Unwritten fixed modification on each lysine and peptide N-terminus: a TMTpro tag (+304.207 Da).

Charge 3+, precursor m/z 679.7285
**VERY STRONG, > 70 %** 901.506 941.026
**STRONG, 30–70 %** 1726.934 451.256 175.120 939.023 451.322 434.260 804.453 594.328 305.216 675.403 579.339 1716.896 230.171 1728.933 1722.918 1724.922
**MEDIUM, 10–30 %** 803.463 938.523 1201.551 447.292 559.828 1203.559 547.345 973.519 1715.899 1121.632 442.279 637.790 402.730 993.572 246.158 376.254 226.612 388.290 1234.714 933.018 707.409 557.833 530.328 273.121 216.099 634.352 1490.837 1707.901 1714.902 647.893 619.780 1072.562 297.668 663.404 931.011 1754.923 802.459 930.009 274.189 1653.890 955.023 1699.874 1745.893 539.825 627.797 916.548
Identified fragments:
175.120,y1
993.572,y5
1121.632,y6
1234.714,y7
1490.837,y9
802.459,y10++
434.260,b1
547.345,b2
675.403,b3
803.463,b4
916.548,b5
305.216,whole tag
Top candidate: ELQQLQQEKER
P(correct): 99%
Molecular formula: C75[13C]14H151N21[15N]4O28; Theoretical neutral mass: 2036.1511 Da; Error: +6.1 ppm; Share of listed intensity explained: 20%; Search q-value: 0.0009; Source protein: Nitric oxide-associated protein 1 (Noa1, Q9JJG9); Residues: 94-104; Protein's organism: Mus musculus; Measured neutral mass: 2036.164 Da

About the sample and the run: Source organism: Mus musculus. The sample: run type: fraction series; material: cerebellum; fraction: 64. The peptides come from proteins digested with trypsin. The peptide ions were fragmented by HCD; the mass spectrometer was Orbitrap Exploris 480.